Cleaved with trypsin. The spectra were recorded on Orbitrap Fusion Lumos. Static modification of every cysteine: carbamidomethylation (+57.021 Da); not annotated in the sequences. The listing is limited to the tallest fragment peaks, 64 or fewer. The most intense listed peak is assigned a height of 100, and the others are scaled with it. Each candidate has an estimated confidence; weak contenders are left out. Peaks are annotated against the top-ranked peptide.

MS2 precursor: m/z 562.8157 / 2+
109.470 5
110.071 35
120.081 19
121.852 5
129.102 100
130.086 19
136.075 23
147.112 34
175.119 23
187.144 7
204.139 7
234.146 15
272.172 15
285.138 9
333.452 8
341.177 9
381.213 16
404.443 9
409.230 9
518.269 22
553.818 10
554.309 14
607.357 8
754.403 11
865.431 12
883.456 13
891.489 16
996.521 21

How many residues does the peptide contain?
9 amino acid residues.

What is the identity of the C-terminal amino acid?
K, lysine.

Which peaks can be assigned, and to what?
147.112: y1 +K
234.146: y2 +S
381.213: y3 +F
518.269: y4 +H
754.403: y6 +HV
883.456: y7 +E
996.521: y8 +L
607.357: b5
891.489: b7 +HF
129.102: y1-H2O
130.086: y1-NH3
865.431: y7-H2O
553.818: p-H2O 2+
554.309: p-NH3 2+
110.071: Imm-H
120.081: Imm-F

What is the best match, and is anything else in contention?
KLEHVHFSK
Conf.: 0.99

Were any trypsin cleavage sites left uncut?
Count: 1. Location: after K1.

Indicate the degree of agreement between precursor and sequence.
Using the theoretical m/z of 562.8142, one obtains an error of +2.7 ppm.

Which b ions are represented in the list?
b5 and b7.

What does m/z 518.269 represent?
At m/z 518.269 the ion is y4, which denotes the last 4 residues (HFSK), charge 1+.